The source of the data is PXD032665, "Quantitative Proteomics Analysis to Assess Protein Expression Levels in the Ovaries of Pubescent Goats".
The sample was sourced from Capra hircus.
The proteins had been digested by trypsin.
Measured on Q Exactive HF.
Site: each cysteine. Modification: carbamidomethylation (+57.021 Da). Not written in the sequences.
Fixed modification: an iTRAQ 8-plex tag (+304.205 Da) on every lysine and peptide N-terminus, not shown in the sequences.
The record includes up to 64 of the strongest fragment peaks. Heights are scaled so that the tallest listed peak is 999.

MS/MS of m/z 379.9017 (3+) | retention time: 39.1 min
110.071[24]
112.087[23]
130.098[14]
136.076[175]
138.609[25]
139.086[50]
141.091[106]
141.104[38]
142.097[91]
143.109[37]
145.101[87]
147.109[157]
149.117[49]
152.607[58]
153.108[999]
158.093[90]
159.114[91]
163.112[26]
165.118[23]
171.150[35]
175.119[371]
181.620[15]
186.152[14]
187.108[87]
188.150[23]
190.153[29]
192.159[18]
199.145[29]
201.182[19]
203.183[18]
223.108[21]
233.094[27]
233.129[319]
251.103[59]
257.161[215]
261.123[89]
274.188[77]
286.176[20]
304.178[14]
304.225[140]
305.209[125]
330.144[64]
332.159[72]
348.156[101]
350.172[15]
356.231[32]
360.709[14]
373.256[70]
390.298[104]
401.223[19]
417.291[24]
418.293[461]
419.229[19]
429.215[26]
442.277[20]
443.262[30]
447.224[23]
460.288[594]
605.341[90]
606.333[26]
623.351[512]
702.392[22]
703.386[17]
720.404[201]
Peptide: LPYSVVR (weak); alternatively IPYSVVR (weak)
The sequence fits with Ile and with Leu.
Observed mass: 1136.683 Da
Peak annotations for the leading candidate: y1 = 175.12, y2 = 274.19, y3 = 373.26, y4 = 460.29, y5 = 623.35, y6 = 720.40, y6++ = 360.71, b1 = 418.29, y1-NH3 = 158.09, y2-NH3 = 257.16, y3-NH3 = 356.23, y4-H2O = 442.28, y4-NH3 = 443.26, y5-H2O = 605.34, y6-H2O = 702.39, a1 = 390.30, internal-SV-CO = 159.11, internal-VV-CO = 171.15, internal-SV = 187.11, internal-VV = 199.15, internal-YS-CO = 223.11, internal-YS-H2O = 233.09, internal-PY-CO = 233.13, internal-YS = 251.10, internal-PY = 261.12, internal-SVV = 286.18, internal-PYS-H2O = 330.14, internal-YSV-H2O = 332.16, internal-PYS = 348.16, internal-YSV = 350.17, internal-PYSV = 447.22, imm(R-NH3) = 112.09, imm(Y) = 136.08